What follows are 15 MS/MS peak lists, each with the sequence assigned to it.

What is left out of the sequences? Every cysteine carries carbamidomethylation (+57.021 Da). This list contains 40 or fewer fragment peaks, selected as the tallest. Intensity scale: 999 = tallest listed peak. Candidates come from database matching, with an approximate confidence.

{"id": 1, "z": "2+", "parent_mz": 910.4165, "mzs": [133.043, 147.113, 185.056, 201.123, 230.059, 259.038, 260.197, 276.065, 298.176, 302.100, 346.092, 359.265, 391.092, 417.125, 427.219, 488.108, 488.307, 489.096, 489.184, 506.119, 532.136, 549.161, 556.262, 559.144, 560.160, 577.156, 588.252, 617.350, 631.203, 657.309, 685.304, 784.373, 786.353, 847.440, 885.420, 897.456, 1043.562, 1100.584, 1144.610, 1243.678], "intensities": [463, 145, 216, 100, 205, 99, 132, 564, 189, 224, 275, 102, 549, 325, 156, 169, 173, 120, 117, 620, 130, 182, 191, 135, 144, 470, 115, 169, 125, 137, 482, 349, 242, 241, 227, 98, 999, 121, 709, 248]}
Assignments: y(1) +K = 147.113, y(2) +L = 260.197, y(3) +V = 359.265, y(4) +E = 488.307, y(5) +E = 617.350, y(7) +TE = 847.440, y(9) +PV = 1043.562, y(10) +T = 1144.610, y(11) +V = 1243.678, b(2) +CD = 276.065, b(3) +D = 391.092, b(4) +D = 506.119, b(5) +A = 577.156, b(4)-H2O = 488.108, b(5)-H2O = 559.144, a(1) = 133.043, a(5) = 549.161, int. VT = 201.123, int. VTP = 298.176, int. DDA = 302.100, int. DDDA = 417.125, int. PVTE = 427.219, int. TEEE = 489.184, int. PVTEE = 556.262, int. PVTEEE = 685.304
Ranking: {"CDDDAVTPVTEEEVLK": "high, 99%"}
Mods: only the fixed ones | Formula: C75H122N18O32S | Bond coverage: 12 of 15 | Protein: Ubiquitin carboxyl-terminal hydrolase (LOC118265897, A0A2H1WNJ8) | Neutral mass: 1818.818 Da | Order not fixed by the main ion series: C1-D2, P8-V9, T10-E11

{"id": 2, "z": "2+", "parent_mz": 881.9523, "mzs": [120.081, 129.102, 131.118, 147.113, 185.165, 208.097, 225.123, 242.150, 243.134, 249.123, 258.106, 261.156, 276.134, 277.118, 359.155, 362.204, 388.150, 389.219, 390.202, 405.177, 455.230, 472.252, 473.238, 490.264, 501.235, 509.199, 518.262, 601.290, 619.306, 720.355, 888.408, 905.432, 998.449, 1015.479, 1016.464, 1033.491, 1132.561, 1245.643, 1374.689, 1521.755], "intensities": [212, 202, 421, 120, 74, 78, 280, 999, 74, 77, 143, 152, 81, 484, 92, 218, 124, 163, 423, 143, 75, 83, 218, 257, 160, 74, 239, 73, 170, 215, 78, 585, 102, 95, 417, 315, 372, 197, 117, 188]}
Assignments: y(1) +K = 147.113, y(2) +N = 261.156, y(3) +T = 362.204, y(4) +Q = 490.264, y(5) +E = 619.306, y(6) +T = 720.355, y(8) +GQ = 905.432, y(9) +Q = 1033.491, y(10) +V = 1132.561, y(11) +L = 1245.643, y(12) +E = 1374.689, y(13) +F = 1521.755, b(2) +LQ = 242.150, b(3) +F = 389.219, b(4) +E = 518.262, y(1)-H2O = 129.102, y(4)-H2O = 472.252, y(4)-NH3 = 473.238, y(5)-H2O = 601.290, y(8)-NH3 = 888.408, y(9)-H2O = 1015.479, y(9)-NH3 = 1016.464, b(2)-NH3 = 225.123, b(4)-NH3 = 501.235, int. EL = 243.134, int. FE-CO = 249.123, int. EQ = 258.106, int. QF = 276.134, int. FE = 277.118, int. QTE = 359.155, int. FEL = 390.202, int. QFE = 405.177, immonium F = 120.081
Ranking: {"LQFELVQGQTEQTNK": "high, 99%"}
Mods: none | Formula: C76H123N21O27 | Bond coverage: 12 of 14 | Neutral mass: 1761.890 Da | Order not fixed by the main ion series: L1-Q2, G8-Q9

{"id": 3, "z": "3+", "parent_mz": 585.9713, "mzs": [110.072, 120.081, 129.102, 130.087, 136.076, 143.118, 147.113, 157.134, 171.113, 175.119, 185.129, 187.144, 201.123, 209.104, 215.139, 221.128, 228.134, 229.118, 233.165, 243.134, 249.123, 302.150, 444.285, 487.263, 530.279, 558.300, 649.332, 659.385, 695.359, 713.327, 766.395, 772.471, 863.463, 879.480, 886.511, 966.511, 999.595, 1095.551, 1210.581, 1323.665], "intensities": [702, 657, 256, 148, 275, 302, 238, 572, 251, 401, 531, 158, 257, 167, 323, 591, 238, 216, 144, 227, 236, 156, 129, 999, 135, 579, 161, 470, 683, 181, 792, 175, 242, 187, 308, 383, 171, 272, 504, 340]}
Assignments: y(1) +R = 175.119, y(5) = 487.263, y(6) +A = 558.300, y(7) +H = 695.359, y(8) +A = 766.395, y(9) +I = 879.480, y(10) +S = 966.511, y(11) +E = 1095.551, y(12) +D = 1210.581, y(13) +L = 1323.665, b(2) +IA = 185.129, a(2) = 157.134, int. SI = 201.123, int. AH = 209.104, int. TF-CO = 221.128, int. LD = 229.118, int. TF = 249.123, immonium H = 110.072, immonium F = 120.081
Ranking: {"IATFLDESIAHAPGASR": "high, 99%"}
Mods: none | Formula: C77H122N22O25 | Bond coverage: 11 of 16 | Neutral mass: 1754.892 Da | Order not fixed by the main ion series: I1-A2, T3-F4, P13-S16

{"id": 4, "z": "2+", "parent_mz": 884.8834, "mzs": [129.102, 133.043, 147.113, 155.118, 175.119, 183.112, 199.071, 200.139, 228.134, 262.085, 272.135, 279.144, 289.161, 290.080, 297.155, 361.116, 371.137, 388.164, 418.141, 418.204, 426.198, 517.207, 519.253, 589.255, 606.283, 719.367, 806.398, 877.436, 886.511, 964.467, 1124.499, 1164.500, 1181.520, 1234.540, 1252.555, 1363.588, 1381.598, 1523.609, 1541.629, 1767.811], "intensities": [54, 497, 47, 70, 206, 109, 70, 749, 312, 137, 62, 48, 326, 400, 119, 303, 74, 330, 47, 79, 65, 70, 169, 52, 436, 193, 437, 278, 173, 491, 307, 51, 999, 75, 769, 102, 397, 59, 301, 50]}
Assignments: y(1) +R = 175.119, y(2) +N = 289.161, y(3) +E = 418.204, y(4) +T = 519.253, y(5) +S = 606.283, y(6) +L = 719.367, y(7) +S = 806.398, y(8) +A = 877.436, y(9) +S = 964.467, y(10) +C = 1124.499, y(11) +G = 1181.520, y(12) +A = 1252.555, y(13) +E = 1381.598, y(14) +C = 1541.629, b(2) +NL = 228.134, b(3) +C = 388.164, b(4) +E = 517.207, y(2)-NH3 = 272.135, y(5)-NH3 = 589.255, y(11)-NH3 = 1164.500, y(12)-H2O = 1234.540, y(13)-H2O = 1363.588, y(14)-H2O = 1523.609, b(3)-NH3 = 371.137, a(2) = 200.139, int. CE-CO = 262.085, int. CE = 290.080, int. CEA = 361.116, int. CEAG = 418.141, immonium C(cam) = 133.043
Ranking: {"NLCEAGCSASLSTENR": "high, 99%"}
Mods: only the fixed ones | Formula: C67H113N23O29S2 | Bond coverage: 14 of 15 | Protein: Uncharacterized protein LOC118268528 (LOC118268528, A0A9R0E8F9) | Neutral mass: 1767.752 Da | Order not fixed by the main ion series: N1-L2

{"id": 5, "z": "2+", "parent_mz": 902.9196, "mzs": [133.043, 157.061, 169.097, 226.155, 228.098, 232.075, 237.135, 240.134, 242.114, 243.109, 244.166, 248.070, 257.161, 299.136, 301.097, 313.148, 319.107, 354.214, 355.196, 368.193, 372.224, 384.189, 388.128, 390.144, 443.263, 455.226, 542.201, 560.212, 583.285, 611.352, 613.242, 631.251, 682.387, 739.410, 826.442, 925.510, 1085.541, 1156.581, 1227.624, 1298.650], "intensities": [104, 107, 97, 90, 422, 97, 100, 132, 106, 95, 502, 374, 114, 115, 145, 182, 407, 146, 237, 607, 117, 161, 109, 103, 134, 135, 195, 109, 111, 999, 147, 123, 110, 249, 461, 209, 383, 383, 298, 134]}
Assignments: y(2) +PK = 244.166, y(3) +Q = 372.224, y(4) +A = 443.263, y(6) +PA = 611.352, y(7) +A = 682.387, y(8) +G = 739.410, y(9) +S = 826.442, y(10) +V = 925.510, y(11) +C = 1085.541, y(12) +A = 1156.581, y(13) +A = 1227.624, y(14) +A = 1298.650, b(2) +SC = 248.070, b(3) +A = 319.107, y(2)-H2O = 226.155, y(3)-H2O = 354.214, y(3)-NH3 = 355.196, b(3)-H2O = 301.097, b(4)-H2O = 388.128, b(6)-H2O = 560.212, b(7)-H2O = 631.251, int. AP = 169.097, int. CA = 232.075, int. APA = 240.134, int. SGAP = 313.148, int. PAAQ = 368.193, immonium C(cam) = 133.043
Ranking: {"SCASTAAACVSGAPAAQPK": "high, 99%"}
Mods: only the fixed ones | Formula: C72H121N23O27S2 | Bond coverage: 14 of 18 | Neutral mass: 1803.825 Da | Order not fixed by the main ion series: S1-C2, S4-T5, P14-A15, P18-K19

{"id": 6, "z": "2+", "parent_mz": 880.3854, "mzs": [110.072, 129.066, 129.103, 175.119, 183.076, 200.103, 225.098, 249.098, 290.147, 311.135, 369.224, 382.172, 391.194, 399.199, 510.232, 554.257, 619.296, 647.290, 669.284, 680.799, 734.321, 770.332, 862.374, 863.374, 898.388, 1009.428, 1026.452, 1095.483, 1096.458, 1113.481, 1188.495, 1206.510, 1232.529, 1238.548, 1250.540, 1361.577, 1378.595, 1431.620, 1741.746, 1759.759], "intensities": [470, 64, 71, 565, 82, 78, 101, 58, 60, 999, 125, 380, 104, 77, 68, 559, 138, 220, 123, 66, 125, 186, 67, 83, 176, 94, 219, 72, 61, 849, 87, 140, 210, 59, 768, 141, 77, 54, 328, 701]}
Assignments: y(1) +R = 175.119, y(2) +D = 290.147, y(3) +T = 391.194, y(4) +Y = 554.257, y(5) +D = 669.284, y(6) +T = 770.332, y(7) +Q = 898.388, y(8) +Q = 1026.452, y(9) +S = 1113.481, y(10) +H = 1250.540, y(11) +Q = 1378.595, b(2) +(pyro)-QA = 183.076, b(3) +Q = 311.135, b(4) +A = 382.172, b(5) +Q = 510.232, b(6) +H = 647.290, b(7) +S = 734.321, b(8) +Q = 862.374, b(11) +QTD = 1206.510, y(8)-NH3 = 1009.428, y(9)-NH3 = 1096.458, y(10)-H2O = 1232.529, y(11)-NH3 = 1361.577, y(11)-H2O++ = 680.799, y(12)-H2O = 1431.620, b(11)-H2O = 1188.495, a(6) = 619.296, parent = 1759.759, int. AQ = 200.103, int. HS = 225.098, int. AQAQ = 399.199, immonium H = 110.072
Ranking: {"(pyro)-QAQAQHSQQTDYTDR": "high, 99%"}
Mods: cyclisation to pyroglutamate on the N-terminus | Formula: C71H106N24O29 | Bond coverage: 13 of 14 | Protein: Myosin-11 (LOC118278200, A0A9R0ERF0) | Neutral mass: 1758.756 Da | Order not fixed by the main ion series: Q1-A2

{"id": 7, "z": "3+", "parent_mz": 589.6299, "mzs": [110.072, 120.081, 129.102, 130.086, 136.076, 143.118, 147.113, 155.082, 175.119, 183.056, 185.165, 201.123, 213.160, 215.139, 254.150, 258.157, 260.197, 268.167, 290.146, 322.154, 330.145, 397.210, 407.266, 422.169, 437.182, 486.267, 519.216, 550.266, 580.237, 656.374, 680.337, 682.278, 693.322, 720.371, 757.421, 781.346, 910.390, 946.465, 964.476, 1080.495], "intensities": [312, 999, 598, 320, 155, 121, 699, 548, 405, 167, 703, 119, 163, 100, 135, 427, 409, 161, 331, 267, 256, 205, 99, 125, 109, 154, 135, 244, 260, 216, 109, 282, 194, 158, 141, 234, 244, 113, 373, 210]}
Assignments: y(1) +R = 175.119, y(2) +M(ox) = 322.154, y(3) +D = 437.182, y(4) +L = 550.266, y(6) +GI = 720.371, b(2) +LT = 215.139, b(9) = 946.465, y(2)-CH4SO = 258.157, y(4)-CH4SO = 486.267, y(6)-CH4SO = 656.374, y(7)-CH4SO = 757.421, b(6)-H2O++ = 290.146, b(7)-H2O = 680.337, immonium H = 110.072, immonium F = 120.081
Ranking: {"LTHSASTFTTGILDM(ox)R": "fairly high, 90%"}
Mods: oxidation on M15 | Formula: C75H123N21O26S | Bond coverage: 7 of 15 | Neutral mass: 1765.868 Da | Order not fixed by the main ion series: L1-T2, H3-T9, G11-I12

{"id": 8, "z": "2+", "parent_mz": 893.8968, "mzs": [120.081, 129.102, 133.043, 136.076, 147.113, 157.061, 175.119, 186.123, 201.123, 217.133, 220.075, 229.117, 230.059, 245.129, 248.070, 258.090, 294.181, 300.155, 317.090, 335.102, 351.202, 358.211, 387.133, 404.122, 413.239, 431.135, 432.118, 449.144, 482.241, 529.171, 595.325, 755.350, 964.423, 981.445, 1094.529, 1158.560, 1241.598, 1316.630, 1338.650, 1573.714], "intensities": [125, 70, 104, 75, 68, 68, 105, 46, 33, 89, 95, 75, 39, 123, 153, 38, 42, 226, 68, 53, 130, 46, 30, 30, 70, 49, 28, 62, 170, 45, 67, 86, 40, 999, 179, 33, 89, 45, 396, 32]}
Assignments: y(1) +R = 175.119, y(5) = 595.325, y(6) +C = 755.350, y(8) +PE = 981.445, y(9) +L = 1094.529, y(10) +F = 1241.598, y(11) +P = 1338.650, b(2) +CS = 248.070, b(3) +S = 335.102, b(4) +N = 449.144, y(8)-NH3 = 964.423, b(2)-H2O = 230.059, b(3)-H2O = 317.090, b(4)-H2O = 431.135, b(4)-NH3 = 432.118, b(5)-NH3 = 529.171, a(1) = 133.043, a(2) = 220.075, int. PF-CO = 217.133, int. PF = 245.129, int. PFL = 358.211, int. PEC = 387.133, immonium F = 120.081, immonium Y = 136.076
Ranking: {"CSSNPFLPECLGSYR": "high, 99%"}
Mods: only the fixed ones | Formula: C76H115N21O25S2 | Bond coverage: 9 of 14 | Neutral mass: 1785.779 Da | Order not fixed by the main ion series: C1-S2, P8-E9, L11-Y14

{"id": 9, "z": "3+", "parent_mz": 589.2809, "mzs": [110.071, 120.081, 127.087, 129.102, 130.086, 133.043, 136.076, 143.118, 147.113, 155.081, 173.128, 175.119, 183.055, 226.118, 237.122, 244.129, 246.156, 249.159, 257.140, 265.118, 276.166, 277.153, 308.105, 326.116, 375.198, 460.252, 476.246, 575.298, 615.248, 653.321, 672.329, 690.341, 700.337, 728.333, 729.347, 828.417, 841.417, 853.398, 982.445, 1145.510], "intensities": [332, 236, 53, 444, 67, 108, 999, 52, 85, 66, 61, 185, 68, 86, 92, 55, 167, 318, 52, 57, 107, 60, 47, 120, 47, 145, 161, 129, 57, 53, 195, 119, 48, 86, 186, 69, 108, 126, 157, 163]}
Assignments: y(1) +R = 175.119, y(2) +A = 246.156, y(3) +E = 375.198, y(4) +T = 476.246, y(6) +DV = 690.341, y(7) +Y = 853.398, y(8) +E = 982.445, y(9) +Y = 1145.510, b(2) +YL = 277.153, y(6)-H2O = 672.329, a(2) = 249.159, int. DK = 244.129, immonium Y = 136.076
Ranking: {"YLTDKYEYDVTEAR": "high, 99%"}
Mods: none | Formula: C79H116N18O28 | Bond coverage: 9 of 13 | Neutral mass: 1764.821 Da | Order not fixed by the main ion series: Y1-L2, T3-K5, D9-V10

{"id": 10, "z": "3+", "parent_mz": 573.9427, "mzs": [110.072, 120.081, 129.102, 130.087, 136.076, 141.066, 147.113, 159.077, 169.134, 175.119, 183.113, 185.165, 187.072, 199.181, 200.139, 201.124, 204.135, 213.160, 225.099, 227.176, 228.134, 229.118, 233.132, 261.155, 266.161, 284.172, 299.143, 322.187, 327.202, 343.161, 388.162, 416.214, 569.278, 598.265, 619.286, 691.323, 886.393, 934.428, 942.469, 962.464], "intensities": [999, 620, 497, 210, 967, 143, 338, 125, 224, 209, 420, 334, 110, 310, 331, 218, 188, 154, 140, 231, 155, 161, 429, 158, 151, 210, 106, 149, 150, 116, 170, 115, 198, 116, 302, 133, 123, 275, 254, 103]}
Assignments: y(1) +K = 147.113, y(2) +H = 284.172, y(8) = 942.469, b(2) +QV = 228.134, y(1)-H2O = 129.102, y(1)-NH3 = 130.087, y(2)-H2O = 266.161, b(5)-NH3 = 598.265, b(5)-H2O++ = 299.143, a(2) = 200.139, int. DL-CO = 201.124, int. SH = 225.099, int. DL = 229.118, int. LAH = 322.187, int. YSH = 388.162, immonium H = 110.072, immonium F = 120.081, immonium Y = 136.076
Ranking: {"QVYSHYPDFDLAHK": "fairly high, 90%"}
Mods: none | Formula: C80H110N20O23 | Bond coverage: 4 of 13 | Neutral mass: 1718.806 Da | Order not fixed by the main ion series: Q1-V2, Y3-Y6, P7-A12

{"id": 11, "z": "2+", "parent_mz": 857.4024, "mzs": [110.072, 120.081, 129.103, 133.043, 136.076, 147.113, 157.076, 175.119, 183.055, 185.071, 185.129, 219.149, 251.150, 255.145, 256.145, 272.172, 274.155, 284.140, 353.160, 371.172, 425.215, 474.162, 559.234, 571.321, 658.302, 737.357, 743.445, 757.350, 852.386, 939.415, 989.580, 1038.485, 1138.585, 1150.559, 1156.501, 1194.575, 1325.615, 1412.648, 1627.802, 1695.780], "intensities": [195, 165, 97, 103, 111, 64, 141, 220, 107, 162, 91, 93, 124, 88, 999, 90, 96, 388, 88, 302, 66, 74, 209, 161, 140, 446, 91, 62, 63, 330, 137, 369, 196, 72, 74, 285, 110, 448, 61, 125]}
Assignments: y(1) +R = 175.119, y(2) +P = 272.172, y(7) = 737.357, y(8) +D = 852.386, y(9) +S = 939.415, y(10) +V = 1038.485, y(12) +GV = 1194.575, y(13) +M = 1325.615, y(14) +S = 1412.648, y(2)-NH3 = 255.145, b(2)-H2O = 284.140, b(3)-H2O = 371.172, b(5)-H2O = 559.234, b(6)-H2O = 658.302, a(2) = 274.155, immonium Y = 136.076
Ranking: {"W(ox)VSMGVVSDGSYGTPR": "high, 98%"}
Mods: oxidation on W1 | Formula: C74H112N20O25S | Bond coverage: 9 of 15 | Neutral mass: 1712.790 Da | Order not fixed by the main ion series: W1-V2, G5-V6, G10-T14

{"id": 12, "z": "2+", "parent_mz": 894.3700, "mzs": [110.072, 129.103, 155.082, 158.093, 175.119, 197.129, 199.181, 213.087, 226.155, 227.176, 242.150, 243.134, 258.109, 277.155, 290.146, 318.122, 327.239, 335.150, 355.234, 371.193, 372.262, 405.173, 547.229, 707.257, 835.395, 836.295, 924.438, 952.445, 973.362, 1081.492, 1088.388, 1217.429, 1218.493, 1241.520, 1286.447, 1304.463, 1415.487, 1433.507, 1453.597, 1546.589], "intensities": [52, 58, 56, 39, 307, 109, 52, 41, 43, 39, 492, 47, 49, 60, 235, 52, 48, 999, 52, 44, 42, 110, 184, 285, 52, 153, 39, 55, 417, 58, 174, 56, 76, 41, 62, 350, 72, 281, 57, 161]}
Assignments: y(1) +R = 175.119, y(2) +C = 335.150, y(4) +PD = 547.229, y(5) +C = 707.257, y(6) +E = 836.295, y(7) +H = 973.362, y(8) +D = 1088.388, y(9) +E = 1217.429, y(10) +S = 1304.463, y(11) +E = 1433.507, y(12) +L = 1546.589, b(3) +GAL = 242.150, b(4) +L = 355.234, b(9) = 952.445, b(11) +EC = 1241.520, b(13) +PD = 1453.597, y(1)-NH3 = 158.093, y(2)-NH3 = 318.122, y(10)-H2O = 1286.447, y(11)-H2O = 1415.487, a(4) = 327.239, a(9) = 924.438, int. LL-CO = 199.181, int. PD = 213.087, int. LL = 227.176, int. LE = 243.134, immonium H = 110.072
Ranking: {"GALLESEDHECPDCR": "high, 99%"}
Mods: only the fixed ones | Formula: C70H110N22O29S2 | Bond coverage: 11 of 14 | Neutral mass: 1786.725 Da | Order not fixed by the main ion series: G1-L3, P12-D13

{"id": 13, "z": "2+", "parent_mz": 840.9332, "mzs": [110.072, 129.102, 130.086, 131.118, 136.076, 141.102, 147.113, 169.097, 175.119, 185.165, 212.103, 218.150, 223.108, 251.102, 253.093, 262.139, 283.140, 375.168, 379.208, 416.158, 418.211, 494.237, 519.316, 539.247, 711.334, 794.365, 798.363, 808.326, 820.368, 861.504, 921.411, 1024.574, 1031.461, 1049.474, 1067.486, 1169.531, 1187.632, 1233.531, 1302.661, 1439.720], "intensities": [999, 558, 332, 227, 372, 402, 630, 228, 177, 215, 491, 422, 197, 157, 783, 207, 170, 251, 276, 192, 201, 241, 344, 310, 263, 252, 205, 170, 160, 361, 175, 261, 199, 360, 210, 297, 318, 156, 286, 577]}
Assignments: y(1) +K = 147.113, y(2) +A = 218.150, y(5) +STL = 519.316, y(9) = 861.504, y(10) +Y = 1024.574, y(11) +Y = 1187.632, y(12) +D = 1302.661, y(13) +H = 1439.720, b(3) +IQH = 379.208, b(4) +D = 494.237, b(6) +YY = 820.368, b(9) +GTA = 1049.474, y(1)-H2O = 129.102, y(1)-NH3 = 130.086, b(9)-H2O = 1031.461, int. HD = 253.093, int. HDY = 416.158, immonium H = 110.072, immonium Y = 136.076
Ranking: {"IQHDYYGTAISTLAK": "high, 99%"}
Mods: none | Formula: C76H117N19O24 | Bond coverage: 9 of 14 | Neutral mass: 1679.852 Da | Order not fixed by the main ion series: I1-Q2, G7-A9, S11-L13

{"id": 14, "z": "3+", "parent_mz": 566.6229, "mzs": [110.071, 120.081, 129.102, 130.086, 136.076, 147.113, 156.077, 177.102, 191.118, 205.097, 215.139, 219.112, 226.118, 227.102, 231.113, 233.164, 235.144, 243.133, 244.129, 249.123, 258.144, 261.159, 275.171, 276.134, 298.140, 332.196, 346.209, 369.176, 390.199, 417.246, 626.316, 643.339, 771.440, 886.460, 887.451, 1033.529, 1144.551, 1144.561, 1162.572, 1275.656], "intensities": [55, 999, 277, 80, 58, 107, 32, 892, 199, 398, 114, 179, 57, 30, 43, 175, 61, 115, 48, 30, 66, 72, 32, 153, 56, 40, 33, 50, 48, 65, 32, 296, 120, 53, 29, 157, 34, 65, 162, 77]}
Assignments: y(1) +K = 147.113, y(2) +Q = 275.171, y(3) +A = 346.209, y(4) +A = 417.246, y(6) +PE = 643.339, y(7) +K = 771.440, y(8) +D = 886.460, y(9) +F = 1033.529, y(10) +E = 1162.572, y(11) +I = 1275.656, b(2) +GF = 205.097, b(3) +A = 276.134, y(1)-H2O = 129.102, y(1)-NH3 = 130.086, y(2)-NH3 = 258.144, y(6)-NH3 = 626.316, y(10)-H2O = 1144.561, a(2) = 177.102, int. FA-CO = 191.118, int. IE-CO = 215.139, int. FA = 219.112, int. PE = 227.102, int. FI-CO = 233.164, int. IE = 243.133, int. DK = 244.129, int. FI = 261.159, int. PEA = 298.140, int. AFI = 332.196, int. PEAA = 369.176, int. FIE = 390.199, immonium F = 120.081
Ranking: {"GFAFIEFDKPEAAQK": "high, 99%"}
Mods: none | Formula: C80H116N18O23 | Bond coverage: 12 of 14 | Neutral mass: 1696.847 Da | Order not fixed by the main ion series: G1-F2, P10-E11

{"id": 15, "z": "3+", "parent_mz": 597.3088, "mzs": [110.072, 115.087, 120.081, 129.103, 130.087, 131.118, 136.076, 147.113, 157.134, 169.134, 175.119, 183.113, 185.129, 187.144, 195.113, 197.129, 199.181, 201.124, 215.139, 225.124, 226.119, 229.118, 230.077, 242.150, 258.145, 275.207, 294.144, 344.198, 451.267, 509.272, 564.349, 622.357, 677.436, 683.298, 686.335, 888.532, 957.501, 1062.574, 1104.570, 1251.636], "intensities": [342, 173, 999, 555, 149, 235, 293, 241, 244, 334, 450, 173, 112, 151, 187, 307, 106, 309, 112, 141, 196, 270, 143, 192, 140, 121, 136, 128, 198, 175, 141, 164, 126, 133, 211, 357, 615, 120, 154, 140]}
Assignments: y(1) +K = 147.113, y(2) +K = 275.207, y(8) = 957.501, y(9) +F = 1104.570, y(10) +F = 1251.636, b(2) +ID = 229.118, y(1)-H2O = 129.103, y(1)-NH3 = 130.087, a(2) = 201.124, int. PVF = 344.198, int. PENNID = 683.298, immonium F = 120.081
Ranking: {"IDNPVFFPENNIDKK": "fairly high, 90%"}
Mods: none | Formula: C82H124N20O25 | Bond coverage: 6 of 14 | Neutral mass: 1788.905 Da | Order not fixed by the main ion series: I1-D2, N3-V5, P8-D13

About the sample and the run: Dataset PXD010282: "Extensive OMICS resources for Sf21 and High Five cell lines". Species in the dataset: Spodoptera frugiperda and Trichoplusia ni. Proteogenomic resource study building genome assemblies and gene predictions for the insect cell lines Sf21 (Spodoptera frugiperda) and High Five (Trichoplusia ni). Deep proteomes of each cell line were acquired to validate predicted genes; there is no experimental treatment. Proteins were proteolysed with trypsin. Peaks come from MaxQuant's processed lists, in which most multiply charged fragments are given as 1+.